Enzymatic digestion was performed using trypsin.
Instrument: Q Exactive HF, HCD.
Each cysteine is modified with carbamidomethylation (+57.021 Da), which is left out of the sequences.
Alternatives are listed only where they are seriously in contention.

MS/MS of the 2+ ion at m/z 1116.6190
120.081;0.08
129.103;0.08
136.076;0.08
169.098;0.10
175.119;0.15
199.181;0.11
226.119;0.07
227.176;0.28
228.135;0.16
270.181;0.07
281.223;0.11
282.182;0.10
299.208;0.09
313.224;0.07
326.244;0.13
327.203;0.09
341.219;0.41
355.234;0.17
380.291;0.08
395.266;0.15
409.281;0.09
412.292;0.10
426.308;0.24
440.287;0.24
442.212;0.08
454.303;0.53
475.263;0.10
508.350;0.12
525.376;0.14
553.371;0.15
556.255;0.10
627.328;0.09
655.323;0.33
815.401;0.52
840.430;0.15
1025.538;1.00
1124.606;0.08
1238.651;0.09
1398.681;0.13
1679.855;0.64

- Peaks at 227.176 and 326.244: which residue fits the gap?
  A gap of 99.068 fits valine (V), residue mass 99.068.

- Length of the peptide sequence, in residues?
  Length: 22 residues.

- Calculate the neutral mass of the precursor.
  Using (m/z − 1.00728) × 2, the mass is 2231.223 Da.

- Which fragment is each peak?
  y1 +R 175.119
y5 475.263
y8 +PNE 815.401
y10 +PI 1025.538
y11 +V 1124.606
y12 +N 1238.651
y13 +C 1398.681
y16 +PAL 1679.855
y16++ 840.430
b2 +LL 227.176
b3 +V 326.244
b5 +AG 454.303
b6 +V 553.371
a2 199.181
a5 426.308
a6 525.376
internal PA 169.098
internal VAG 228.135
internal PAL 282.182
internal VAGV 327.203
internal LVAG 341.219
internal PALC 442.212
internal PALCN 556.255
internal PALCNV 655.323

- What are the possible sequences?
  LLVAGVPALCNVPIPNEAAGTR
Match confidence: high, 99%
Other possibilities: -

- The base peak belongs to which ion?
  mz=1025.538; ion=y10; description=the last 10 residues (PIPNEAAGTR), charge 1+